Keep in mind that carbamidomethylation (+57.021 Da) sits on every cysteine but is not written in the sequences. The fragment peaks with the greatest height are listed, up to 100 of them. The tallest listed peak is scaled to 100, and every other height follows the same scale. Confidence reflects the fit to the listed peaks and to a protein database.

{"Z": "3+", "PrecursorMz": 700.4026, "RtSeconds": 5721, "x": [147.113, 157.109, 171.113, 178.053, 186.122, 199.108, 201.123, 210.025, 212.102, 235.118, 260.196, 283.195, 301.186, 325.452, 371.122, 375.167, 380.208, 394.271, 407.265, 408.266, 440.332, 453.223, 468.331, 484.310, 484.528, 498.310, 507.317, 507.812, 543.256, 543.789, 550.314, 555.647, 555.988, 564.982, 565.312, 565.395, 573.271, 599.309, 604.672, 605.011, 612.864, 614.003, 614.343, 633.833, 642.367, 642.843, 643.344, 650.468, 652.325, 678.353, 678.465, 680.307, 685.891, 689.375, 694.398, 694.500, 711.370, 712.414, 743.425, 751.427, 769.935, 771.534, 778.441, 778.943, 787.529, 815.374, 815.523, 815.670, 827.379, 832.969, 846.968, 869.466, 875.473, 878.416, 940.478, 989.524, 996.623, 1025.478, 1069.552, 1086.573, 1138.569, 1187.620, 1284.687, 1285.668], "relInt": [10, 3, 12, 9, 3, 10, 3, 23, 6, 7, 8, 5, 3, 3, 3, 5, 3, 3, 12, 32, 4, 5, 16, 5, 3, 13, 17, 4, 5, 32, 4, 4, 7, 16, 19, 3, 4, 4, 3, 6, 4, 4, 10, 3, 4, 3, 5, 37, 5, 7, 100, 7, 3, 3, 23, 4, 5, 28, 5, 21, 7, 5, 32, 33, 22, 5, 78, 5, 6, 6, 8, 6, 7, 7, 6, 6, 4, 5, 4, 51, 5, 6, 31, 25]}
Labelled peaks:
147.113: y1 +K
260.196: y2 +I
407.265: y3 +F
712.414: y6 +PAH
875.473: y7 +Y
989.524: y8 +N
1086.573: y9 +P
543.789: y9++
1187.620: y10 +T
1284.687: y11 +P
642.843: y11++
711.370: y12++ +H
468.331: b4
283.195: b5++ +P
678.465: b6 +I
815.523: b7 +H
408.266: b7++
507.317: b9++ +PT
612.864: b11++ +PN
694.398: b12++ +Y
778.441: b14++ +PA
846.968: b15++ +H
1069.552: y9-NH3
633.833: y11-H2O++
498.310: b9-H2O++
685.891: b12-NH3++
769.935: b14-NH3++
440.332: a4
650.468: a6
787.529: a7
171.113: int(PT-CO)
199.108: int(PT)
212.102: int(PN)
235.118: int(HP)
375.167: int(PNY)
453.223: int(PAHF)
543.256: int(PNYPA)
643.344: y11++ M+1
778.943: b14++ M+1
Peptide candidates: {"RVIVPIHPTPNYPAHFIK": "99%"}
Mods: none
Formula: C101H155N27O22
Mass error: +0.9 ppm
Explained intensity: 70%
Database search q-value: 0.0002
Precursor neutral mass: 2098.186 Da
Order not shown by the fragments: R1-V4, P13-A14

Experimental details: The study's record names Leishmania tarentolae and Trypanosoma cruzi cruzi. The protease here was trypsin. The instrument was Q Exactive.